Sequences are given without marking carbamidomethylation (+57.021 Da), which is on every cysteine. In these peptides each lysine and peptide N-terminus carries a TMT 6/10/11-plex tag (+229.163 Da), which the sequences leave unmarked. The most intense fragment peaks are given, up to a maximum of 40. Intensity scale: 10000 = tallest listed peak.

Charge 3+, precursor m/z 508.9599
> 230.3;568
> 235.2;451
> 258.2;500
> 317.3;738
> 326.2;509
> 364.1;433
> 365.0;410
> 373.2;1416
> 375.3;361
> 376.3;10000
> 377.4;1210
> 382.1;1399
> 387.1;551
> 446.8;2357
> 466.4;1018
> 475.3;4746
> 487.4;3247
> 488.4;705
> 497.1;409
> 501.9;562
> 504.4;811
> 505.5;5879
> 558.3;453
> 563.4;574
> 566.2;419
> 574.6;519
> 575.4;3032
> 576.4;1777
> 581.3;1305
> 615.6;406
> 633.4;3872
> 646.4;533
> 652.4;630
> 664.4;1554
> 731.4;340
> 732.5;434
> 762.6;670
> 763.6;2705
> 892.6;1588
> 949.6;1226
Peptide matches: {"SVFTVEGAEK": "confident"}
Modified residues: only the fixed ones; Monoisotopic mass: 1523.8601 Da; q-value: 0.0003; Source protein: Myosin-binding protein C, cardiac-type (Mybpc3, O70468); Protein's organism: Mus musculus
Assignments:
> 230.3;568 n/a
> 235.2;451 n/a
> 258.2;500 n/a
> 317.3;738 b1
> 326.2;509 n/a
> 364.1;433 n/a
> 365.0;410 n/a
> 373.2;1416 n/a
> 375.3;361 n/a
> 376.3;10000 y1
> 377.4;1210 y1 13C
> 382.1;1399 y5^2
> 387.1;551 n/a
> 446.8;2357 b6^2
> 466.4;1018 b7-H2O^2
> 475.3;4746 b7^2
> 487.4;3247 y2-H2O
> 488.4;705 n/a
> 497.1;409 n/a
> 501.9;562 b8-H2O^2
> 504.4;811 n/a
> 505.5;5879 y2
> 558.3;453 y3-H2O
> 563.4;574 b3
> 566.2;419 n/a
> 574.6;519 n/a
> 575.4;3032 b9^2
> 576.4;1777 y3
> 581.3;1305 n/a
> 615.6;406 n/a
> 633.4;3872 y4
> 646.4;533 b4-H2O
> 652.4;630 n/a
> 664.4;1554 b4
> 731.4;340 n/a
> 732.5;434 n/a
> 762.6;670 y5
> 763.6;2705 b5
> 892.6;1588 b6
> 949.6;1226 b7

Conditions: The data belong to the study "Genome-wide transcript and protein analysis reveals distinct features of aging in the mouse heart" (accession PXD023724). Organism of origin: Mus musculus. Whole hearts lysed in SDS buffer, reduced/alkylated, methanol/chloroform precipitated, Lys-C/trypsin digested, TMT 10-plex labelled, basic reversed-phase fractionated into 24 fractions, LC-MS/MS on Orbitrap Fusion. Conditions of this sample: strain: Diversity Outbred; material: heart; mixed in run: 10 mice of ages 6, 12 and 18 months, both sexes. The protein sample was treated with trypsin for digestion. The instrument in this experiment was Orbitrap Fusion; ions were fragmented by CID. Fragments were measured at unit resolution, so match them within 0.5 m/z.